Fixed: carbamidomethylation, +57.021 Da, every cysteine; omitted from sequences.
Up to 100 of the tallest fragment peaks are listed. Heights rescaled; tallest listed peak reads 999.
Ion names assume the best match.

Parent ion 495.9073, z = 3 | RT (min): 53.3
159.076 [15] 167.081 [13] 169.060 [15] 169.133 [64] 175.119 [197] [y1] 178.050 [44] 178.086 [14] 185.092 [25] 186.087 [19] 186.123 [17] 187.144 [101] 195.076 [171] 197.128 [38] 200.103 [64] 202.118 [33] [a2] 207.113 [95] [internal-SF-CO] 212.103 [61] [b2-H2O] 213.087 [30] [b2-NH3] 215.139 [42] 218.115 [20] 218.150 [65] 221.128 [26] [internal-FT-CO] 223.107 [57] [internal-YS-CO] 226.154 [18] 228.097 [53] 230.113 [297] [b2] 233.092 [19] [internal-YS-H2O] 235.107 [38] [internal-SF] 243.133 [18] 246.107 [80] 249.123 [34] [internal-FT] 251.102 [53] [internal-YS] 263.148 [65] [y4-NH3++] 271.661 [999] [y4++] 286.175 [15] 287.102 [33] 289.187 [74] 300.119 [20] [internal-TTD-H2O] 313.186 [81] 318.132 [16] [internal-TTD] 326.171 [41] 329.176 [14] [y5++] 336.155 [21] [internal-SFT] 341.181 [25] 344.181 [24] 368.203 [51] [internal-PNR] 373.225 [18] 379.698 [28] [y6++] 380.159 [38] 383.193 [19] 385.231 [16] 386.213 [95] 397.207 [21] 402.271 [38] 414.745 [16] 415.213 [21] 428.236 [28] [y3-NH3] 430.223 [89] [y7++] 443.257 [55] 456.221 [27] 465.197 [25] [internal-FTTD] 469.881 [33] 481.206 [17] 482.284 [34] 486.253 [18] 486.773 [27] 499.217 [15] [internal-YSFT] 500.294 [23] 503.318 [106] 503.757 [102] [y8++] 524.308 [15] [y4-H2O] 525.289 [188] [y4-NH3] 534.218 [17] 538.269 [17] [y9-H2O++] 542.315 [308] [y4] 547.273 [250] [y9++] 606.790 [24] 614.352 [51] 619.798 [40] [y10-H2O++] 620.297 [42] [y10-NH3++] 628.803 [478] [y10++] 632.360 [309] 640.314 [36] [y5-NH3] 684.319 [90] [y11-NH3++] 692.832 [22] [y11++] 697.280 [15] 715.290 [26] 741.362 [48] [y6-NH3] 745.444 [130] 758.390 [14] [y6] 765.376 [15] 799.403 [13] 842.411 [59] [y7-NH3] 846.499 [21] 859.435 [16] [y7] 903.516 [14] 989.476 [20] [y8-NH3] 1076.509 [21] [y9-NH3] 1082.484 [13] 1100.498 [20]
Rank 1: TQYSFTTDPNRR, probability 99%
Modifications: none; Chemical formula: C63H96N20O22; Calculated monoisotopic mass: 1484.7008 Da; Mass error: -0.5 ppm; Bonds covered: 9 of 11; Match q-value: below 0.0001; Protein: Formate--tetrahydrofolate ligase (fhs1, Q5LNV0); Protein positions: 491-502; Measured neutral mass: 1484.700 Da

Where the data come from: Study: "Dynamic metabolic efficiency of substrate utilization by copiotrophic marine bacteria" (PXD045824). Organisms in this study: Alteromonas macleodii and Ruegeria pomeroyi DSS-3. Recorded for this sample: strain: DSS-3; material: cells; medium: acetate. Digestion of the proteins employed trypsin. Measured on Orbitrap Fusion.